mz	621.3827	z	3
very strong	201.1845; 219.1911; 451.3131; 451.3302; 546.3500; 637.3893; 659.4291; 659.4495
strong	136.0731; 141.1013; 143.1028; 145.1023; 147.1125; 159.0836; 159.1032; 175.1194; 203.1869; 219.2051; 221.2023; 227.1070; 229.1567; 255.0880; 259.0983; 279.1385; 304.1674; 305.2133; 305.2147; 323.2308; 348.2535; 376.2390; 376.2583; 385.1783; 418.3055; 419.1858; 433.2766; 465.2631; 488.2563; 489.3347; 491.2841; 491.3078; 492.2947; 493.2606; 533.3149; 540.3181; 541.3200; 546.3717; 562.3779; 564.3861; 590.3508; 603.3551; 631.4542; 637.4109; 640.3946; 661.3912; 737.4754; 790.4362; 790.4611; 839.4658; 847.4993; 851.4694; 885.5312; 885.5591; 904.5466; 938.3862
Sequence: (+304.21)-ALGLPEIQVWK(+304.21)
Confidence in the match: very high
Error: -1.3 ppm
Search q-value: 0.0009
Peak assignments:
- 305.21: tag ion
- 348.25: a1
- 451.31: y1
- 489.33: b2
- 546.35: b3
- 637.39: y2
- 659.45: b4
- 847.50: y4-17
- 885.53: b6

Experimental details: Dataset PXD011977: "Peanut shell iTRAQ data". Source species: Arachis hypogaea. Experimental condition: run type: fraction series; material: shell; extract: high-pH reversed-phase peptide fraction; itraq channels: mixed treatment conditions. The enzyme used for digestion was trypsin. Instrument = TripleTOF 5600.